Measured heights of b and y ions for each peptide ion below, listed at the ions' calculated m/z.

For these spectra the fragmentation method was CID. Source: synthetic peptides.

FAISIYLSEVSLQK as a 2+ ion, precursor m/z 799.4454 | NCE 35
275.171 = 2.00 y2
332.197 = 2.00 b3
388.255 = 6.00 y3
419.229 = 2.00 b4
475.287 = 26.00 y4
532.313 = 4.00 b5
533.793 = 3.00 y9(2+)
574.356 = 9.00 y5
590.335 = 2.00 y10(2+)
690.393 = 5.00 y12(2+)
695.376 = 8.00 b6
703.398 = 17.00 y6
725.911 = 4.00 y13(2+)
790.430 = 100.00 y7
808.460 = 2.00 b7
895.492 = 4.00 b8
903.515 = 14.00 y8
1024.535 = 4.00 b9
1066.578 = 30.00 y9
1123.603 = 15.00 b10
1179.662 = 6.00 y10
1210.635 = 3.00 b11
1266.694 = 7.00 y11
1323.719 = 2.00 b12
1379.778 = 1.00 y12
1450.815 = 1.00 y13
1451.778 = 5.00 b13

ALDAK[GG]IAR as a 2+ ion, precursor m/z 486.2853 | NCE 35
175.119 = 14.00 y1
185.128 = 18.99 b2
246.156 = 28.00 y2
300.155 = 20.00 b3
301.193 = 8.00 y4(2+)
336.711 = 8.00 y5(2+)
359.240 = 40.99 y3
371.193 = 8.00 b4
394.225 = 68.99 y6(2+)
450.767 = 18.01 y7(2+)
601.378 = 35.01 y4
613.330 = 20.00 b5
672.415 = 36.01 y5
726.414 = 18.99 b6
787.442 = 100.00 y6
797.452 = 23.00 b7

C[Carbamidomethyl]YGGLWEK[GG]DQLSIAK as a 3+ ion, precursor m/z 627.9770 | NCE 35
218.150 = 9.00 y2
324.101 = 14.00 b2
331.234 = 8.00 y3
381.123 = 7.00 b3
387.721 = 2.00 y7(2+)
418.266 = 35.01 y4
438.144 = 3.00 b4
508.790 = 48.00 y8(2+)
531.350 = 26.00 y5
551.228 = 16.00 b5
554.748 = 11.00 b8(2+)
573.312 = 18.01 y9(2+)
612.261 = 17.00 b9(2+)
659.409 = 24.00 y6
666.351 = 28.00 y10(2+)
676.290 = 8.00 b10(2+)
722.893 = 15.00 y11(2+)
732.832 = 7.00 b11(2+)
737.308 = 16.00 b6
751.404 = 15.00 y12(2+)
774.436 = 45.00 y7
776.348 = 10.00 b12(2+)
779.915 = 100.00 y13(2+)
832.891 = 5.00 b13(2+)
861.446 = 13.00 y14(2+)
866.350 = 16.00 b7
868.409 = 7.00 b14(2+)
1016.573 = 10.00 y8
1108.488 = 1.00 b8
1145.616 = 5.00 y9
1223.515 = 1.00 b9

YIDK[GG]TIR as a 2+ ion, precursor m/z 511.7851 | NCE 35
175.119 = 5.00 y1
277.155 = 14.00 b2
288.203 = 7.00 y2
316.198 = 1.00 y4(2+)
373.711 = 7.00 y5(2+)
389.251 = 11.00 y3
392.182 = 6.00 b3
430.253 = 7.00 y6(2+)
631.389 = 11.00 y4
634.320 = 5.00 b4
735.367 = 4.00 b5
746.416 = 100.00 y5
848.451 = 5.00 b6
859.500 = 4.00 y6

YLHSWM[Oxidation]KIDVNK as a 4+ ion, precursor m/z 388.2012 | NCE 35
147.113 = 5.00 y1
251.126 = 4.00 b4(2+)
261.156 = 3.00 y2
277.155 = 2.00 b2
294.671 = 3.00 y5(2+)
321.490 = 8.00 b7(3+)
344.166 = 4.00 b5(2+)
350.520 = 6.00 y8(3+)
358.719 = 4.00 y6(2+)
359.185 = 3.00 b8(3+)
360.224 = 7.00 y3
379.530 = 37.01 y9(3+)
397.527 = 4.00 b9(3+)
414.214 = 5.00 b3
425.217 = 26.00 y10(3+)
430.550 = 1.00 b10(3+)
432.236 = 14.00 y7(2+)
462.911 = 100.00 y11(3+)
468.564 = 6.00 b11(3+)
475.251 = 14.00 y4
481.731 = 2.00 b7(2+)
501.246 = 1.00 b4
525.276 = 4.00 y8(2+)
538.273 = 1.00 b8(2+)
568.792 = 10.00 y9(2+)
588.335 = 3.00 y5
595.787 = 2.00 b9(2+)
637.322 = 2.00 y10(2+)
645.321 = 3.00 b10(2+)